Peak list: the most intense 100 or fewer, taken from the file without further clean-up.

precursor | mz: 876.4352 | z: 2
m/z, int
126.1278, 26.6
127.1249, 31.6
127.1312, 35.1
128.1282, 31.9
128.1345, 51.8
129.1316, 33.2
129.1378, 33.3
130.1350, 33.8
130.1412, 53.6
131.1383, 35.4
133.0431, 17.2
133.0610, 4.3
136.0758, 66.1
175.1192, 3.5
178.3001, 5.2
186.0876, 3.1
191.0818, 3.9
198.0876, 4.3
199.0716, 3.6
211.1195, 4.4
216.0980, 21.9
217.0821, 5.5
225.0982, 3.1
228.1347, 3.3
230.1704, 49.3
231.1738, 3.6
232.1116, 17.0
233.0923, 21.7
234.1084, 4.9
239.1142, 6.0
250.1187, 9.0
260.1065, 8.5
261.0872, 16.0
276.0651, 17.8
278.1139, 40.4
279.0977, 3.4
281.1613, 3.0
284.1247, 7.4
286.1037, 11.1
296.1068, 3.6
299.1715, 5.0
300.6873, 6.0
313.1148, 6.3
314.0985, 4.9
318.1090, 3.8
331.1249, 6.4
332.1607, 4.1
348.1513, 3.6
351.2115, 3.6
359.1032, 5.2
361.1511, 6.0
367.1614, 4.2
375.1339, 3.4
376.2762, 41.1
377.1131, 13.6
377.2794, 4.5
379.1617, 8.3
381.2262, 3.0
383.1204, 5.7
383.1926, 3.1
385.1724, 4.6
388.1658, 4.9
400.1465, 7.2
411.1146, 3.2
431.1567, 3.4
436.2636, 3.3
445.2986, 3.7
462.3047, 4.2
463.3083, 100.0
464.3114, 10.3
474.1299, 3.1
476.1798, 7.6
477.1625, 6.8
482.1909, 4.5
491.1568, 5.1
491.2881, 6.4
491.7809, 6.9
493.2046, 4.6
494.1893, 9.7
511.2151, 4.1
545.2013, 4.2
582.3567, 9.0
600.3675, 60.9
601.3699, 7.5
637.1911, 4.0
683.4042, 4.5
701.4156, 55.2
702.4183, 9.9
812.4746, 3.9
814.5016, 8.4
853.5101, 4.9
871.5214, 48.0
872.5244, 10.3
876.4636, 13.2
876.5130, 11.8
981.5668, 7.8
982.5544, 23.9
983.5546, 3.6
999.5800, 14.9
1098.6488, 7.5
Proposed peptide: YNTDC[Carbamidomethyl]VQGLTHSK[TMT6plex], very high
PTMs: carbamidomethylation on C5 and a TMT 6/10/11-plex tag on K13; Molecular formula: C71[13C]4H119N20[15N]O25S; Monoisotopic mass: 1750.8511 Da; Error: +2.7 ppm; Share of listed intensity explained: 85%; Backbone bonds with an ion: 11 of 12; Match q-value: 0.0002; Species: Mus musculus; Precursor neutral mass: 1750.856 Da; Order not fixed by the main ion series: Y1-N2
What each peak is: 126.1278 -> reporter ion; 127.1249 -> reporter ion; 127.1312 -> reporter ion; 128.1282 -> reporter ion; 128.1345 -> reporter ion; 129.1316 -> reporter ion; 129.1378 -> reporter ion; 130.1350 -> reporter ion; 130.1412 -> reporter ion; 131.1383 -> reporter ion; 133.0431 -> imm(C(cam)); 136.0758 -> imm(Y); 186.0876 -> int(QG); 198.0876 -> int(NT-H2O); 199.0716 -> int(TD-H2O); 211.1195 -> int(TH-CO); 216.0980 -> int(NT); 217.0821 -> int(TD); 225.0982 -> int(HS); 228.1347 -> int(VQ); 230.1704 -> whole tag; 231.1738 -> whole tag+i; 239.1142 -> int(TH); 250.1187 -> a2; 260.1065 -> b2-H2O; 261.0872 -> b2-NH3; 276.0651 -> int(DC[Carbamidomethyl]); 278.1139 -> b2; 299.1715 -> int(QGL); 313.1148 -> int(NTD-H2O); 331.1249 -> int(NTD); 359.1032 -> int(TDC[Carbamidomethyl]-H2O); 361.1511 -> b3-H2O; 375.1339 -> int(DC[Carbamidomethyl]V); 376.2762 -> y1; 377.1131 -> int(TDC[Carbamidomethyl]); 377.2794 -> y1+i; 379.1617 -> b3; 388.1658 -> int(C[Carbamidomethyl]VQ); 436.2636 -> y6²⁺; 445.2986 -> y2-H2O; 463.3083 -> y2; 464.3114 -> y2+i; 476.1798 -> b4-H2O; 477.1625 -> b4-NH3; 491.1568 -> int(NTDC[Carbamidomethyl]); 491.2881 -> y7-H2O²⁺; 491.7809 -> y7-NH3²⁺; 494.1893 -> b4; 582.3567 -> y3-H2O; 600.3675 -> y3; 601.3699 -> y3+i; 637.1911 -> b5-NH3; 683.4042 -> y4-H2O; 701.4156 -> y4; 702.4183 -> y4+i; 814.5016 -> y5; 853.5101 -> y6-H2O; 871.5214 -> y6; 872.5244 -> y6+i; 981.5668 -> y7-H2O; 982.5544 -> y7-NH3; 983.5546 -> y7-NH3+i; 999.5800 -> y7; 1098.6488 -> y8

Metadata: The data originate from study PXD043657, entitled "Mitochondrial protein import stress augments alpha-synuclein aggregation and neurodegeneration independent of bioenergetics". Taxonomy: Mus musculus. Mouse model of Parkinson disease expressing A53T alpha-synuclein was compared with the same model carrying a mild mitochondrial protein import clogger (Ant1 mutant). Detergent-insoluble fractions of spinal cord were analysed by TMT proteomics to find co-aggregating mitochondrial proteins. Conditions of this sample: material: spinal cord, Triton X-100 insoluble fraction; extract: 0.5% Triton X-100 insoluble fraction. Proteins were cut into peptides with trypsin. The peptides were measured on Orbitrap Fusion Lumos.